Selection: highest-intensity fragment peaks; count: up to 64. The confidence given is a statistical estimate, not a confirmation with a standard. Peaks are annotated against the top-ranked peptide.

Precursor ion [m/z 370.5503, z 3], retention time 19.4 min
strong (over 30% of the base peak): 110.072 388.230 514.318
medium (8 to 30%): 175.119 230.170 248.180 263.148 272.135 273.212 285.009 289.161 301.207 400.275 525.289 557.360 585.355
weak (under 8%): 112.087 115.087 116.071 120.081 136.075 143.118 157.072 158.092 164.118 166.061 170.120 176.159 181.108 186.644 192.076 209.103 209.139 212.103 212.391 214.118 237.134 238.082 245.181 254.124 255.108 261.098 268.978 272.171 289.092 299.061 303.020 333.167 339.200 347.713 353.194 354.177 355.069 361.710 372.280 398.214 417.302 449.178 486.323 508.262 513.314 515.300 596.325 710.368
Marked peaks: 175.119 is y1, 289.161 is y2, 388.230 is y3, 525.289 is y4, 263.148 is y4++, 596.325 is y5, 710.368 is y6, 301.207 is b1, 400.275 is b2, 514.318 is b3, 585.355 is b4, 361.710 is b5++, 158.092 is y1-NH3, 272.135 is y2-NH3, 508.262 is y4-NH3, 353.194 is b5-NH3++, 273.212 is a1, 372.280 is a2, 486.323 is a3, 557.360 is a4, 181.108 is internal AH-CO, 209.103 is internal AH, 209.139 is internal HV-CO, 214.118 is internal VN, 237.134 is internal HV, 110.072 is imm. H, 112.087 is imm. R-NH3, 230.170 is whole tag
Best match: [TMT6plex]-AVNAHVNR (prob. 0.99)
Modified residues: a TMT 6/10/11-plex tag on the N-terminus
Calculated mass: 1108.6304 Da
Precursor error: -1.2 ppm
Share of listed intensity explained: 77%
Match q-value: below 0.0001
Protein match: Nipsnap homolog 3B (NIPSNAP3A, A0A9L0T788)
Protein's organism: Equus caballus
Measured neutral mass: 1108.629 Da

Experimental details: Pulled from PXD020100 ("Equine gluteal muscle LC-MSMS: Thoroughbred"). The biological source of the sample is Equus caballus. Recorded for this sample: strain: Thoroughbred; material: gluteus medius muscle; mixed groups: 5 RER-susceptible and 5 control horses in one TMT11 multiplex. Cleaved with trypsin. Source instrument: Q Exactive HF.